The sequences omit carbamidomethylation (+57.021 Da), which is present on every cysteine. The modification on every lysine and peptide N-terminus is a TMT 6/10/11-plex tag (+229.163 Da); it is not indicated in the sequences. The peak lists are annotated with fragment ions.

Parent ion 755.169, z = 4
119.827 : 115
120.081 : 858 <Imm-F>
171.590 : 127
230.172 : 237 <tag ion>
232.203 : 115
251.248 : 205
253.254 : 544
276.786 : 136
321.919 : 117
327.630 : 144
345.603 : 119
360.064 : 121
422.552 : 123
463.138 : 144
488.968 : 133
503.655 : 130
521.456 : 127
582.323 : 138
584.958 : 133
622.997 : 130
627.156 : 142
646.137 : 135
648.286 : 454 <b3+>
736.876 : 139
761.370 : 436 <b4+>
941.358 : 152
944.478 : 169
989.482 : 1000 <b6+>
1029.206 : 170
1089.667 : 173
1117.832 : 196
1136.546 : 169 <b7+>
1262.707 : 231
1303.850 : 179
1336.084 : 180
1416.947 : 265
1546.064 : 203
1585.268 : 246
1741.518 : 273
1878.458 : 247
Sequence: ECEIIDFFFPSTLKDEVLK, probability 0.60

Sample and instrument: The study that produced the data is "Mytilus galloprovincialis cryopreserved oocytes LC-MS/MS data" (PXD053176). This sample is of Mytilus galloprovincialis origin. Sample conditions: material: oocytes; multiplexed conditions: seawater control, DMSO 1.5 M, ethylene glycol 1.5 M, each cryoprotectant with flash freezing or monitored slow freezing; fraction: 6. The digest was prepared with trypsin. Analysis was carried out on LTQ Orbitrap Elite.